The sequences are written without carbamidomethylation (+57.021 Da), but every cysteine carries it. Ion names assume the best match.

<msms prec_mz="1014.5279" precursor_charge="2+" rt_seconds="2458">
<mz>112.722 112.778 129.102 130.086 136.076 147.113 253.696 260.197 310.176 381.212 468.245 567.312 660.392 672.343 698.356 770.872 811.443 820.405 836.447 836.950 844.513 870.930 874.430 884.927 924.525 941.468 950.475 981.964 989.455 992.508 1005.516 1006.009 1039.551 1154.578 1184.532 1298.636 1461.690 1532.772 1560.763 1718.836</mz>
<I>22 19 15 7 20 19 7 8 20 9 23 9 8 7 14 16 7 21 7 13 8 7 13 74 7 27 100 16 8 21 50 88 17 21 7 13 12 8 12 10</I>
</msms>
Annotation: [(147.113, "y1 +K"), (260.197, "y2 +L"), (660.392, "y6"), (844.513, "y8 +AI"), (672.343, "b5"), (1184.532, "b9"), (770.872, "b13++"), (820.405, "b14++ +V"), (884.927, "b15++ +E"), (941.468, "b16++ +L"), (129.102, "y1-H2O"), (130.086, "y1-NH3"), (1005.516, "precursor-H2O++"), (1006.009, "precursor-NH3++"), (136.076, "imm Y")]
Interpretation: RRTEEGYYEAITAVELK
Confidence: high, 90%
Could also be: nothing close
Modified residues: none | Calculated monoisotopic mass: 2027.0324 Da | Precursor error: +4.4 ppm | Matched intensity: 47% | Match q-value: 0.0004 | Measured neutral mass: 2027.041 Da | Residues whose order the peaks leave open: R1-E5, G6-E9, A10-I11, T12-A13
Probable co-eluting peptide: GIAGRQDILDDSGYVSAYK, charge 2, m/z 1014.51; its peaks: y2 310.176, y3 381.212, y4 468.245, y5 567.312, b7 698.356, b8 811.443, y8 874.430, b9 924.525, y9 989.455, b10 1039.551, b11 1154.578, b13 1298.636, b14 1461.690, b15 1560.763, b17 1718.836

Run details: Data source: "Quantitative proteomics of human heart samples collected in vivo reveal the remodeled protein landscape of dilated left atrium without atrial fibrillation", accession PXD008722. In terms of species, the sample is from Homo sapiens. Recorded for this sample: material: right atrium biopsy; clinical group: mitral valve regurgitation; fraction: 10. Digestion of the proteins employed trypsin. Precursors were fragmented using HCD; instrument: Q Exactive.